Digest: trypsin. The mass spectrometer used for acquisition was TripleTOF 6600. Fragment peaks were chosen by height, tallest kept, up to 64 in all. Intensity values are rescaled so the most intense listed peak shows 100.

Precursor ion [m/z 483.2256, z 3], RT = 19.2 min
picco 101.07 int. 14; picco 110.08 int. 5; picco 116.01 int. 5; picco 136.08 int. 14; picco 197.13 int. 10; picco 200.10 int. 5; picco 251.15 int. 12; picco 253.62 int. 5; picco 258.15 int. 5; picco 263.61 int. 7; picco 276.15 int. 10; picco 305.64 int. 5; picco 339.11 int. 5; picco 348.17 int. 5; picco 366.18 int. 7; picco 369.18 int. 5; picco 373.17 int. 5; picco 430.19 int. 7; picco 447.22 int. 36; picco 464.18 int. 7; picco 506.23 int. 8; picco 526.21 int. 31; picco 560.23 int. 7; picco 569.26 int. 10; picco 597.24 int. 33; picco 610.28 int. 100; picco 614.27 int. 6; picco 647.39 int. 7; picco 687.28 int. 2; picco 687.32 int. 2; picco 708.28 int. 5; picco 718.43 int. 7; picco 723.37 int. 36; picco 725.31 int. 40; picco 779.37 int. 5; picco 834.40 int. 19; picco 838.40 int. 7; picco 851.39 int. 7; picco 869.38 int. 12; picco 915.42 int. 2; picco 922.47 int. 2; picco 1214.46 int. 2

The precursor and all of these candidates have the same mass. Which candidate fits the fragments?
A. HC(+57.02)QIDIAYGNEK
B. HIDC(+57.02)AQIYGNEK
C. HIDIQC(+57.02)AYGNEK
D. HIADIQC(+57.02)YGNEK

(B)
Matching the b and y ions to the spectrum gives 4 for A, 12 for B, 6 for C and 6 for D.

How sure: almost certain
Assignments:
ion	m/z
Imm-Q	101.07
Imm-Y	136.08
int. AQ	200.10
b2	251.15
y2-H2O	258.15
b4^2	263.61
y5^2	305.64
b3-H2O	348.17
b3	366.18
y3-NH3	373.17
y4-NH3	430.19
y4	447.22
int. YGNE	464.18
b4	526.21
b5	597.24
y5	610.28
b6-NH3	708.28
y6	723.37
b6	725.31
y7-NH3	834.40
b7	838.40
y8	922.47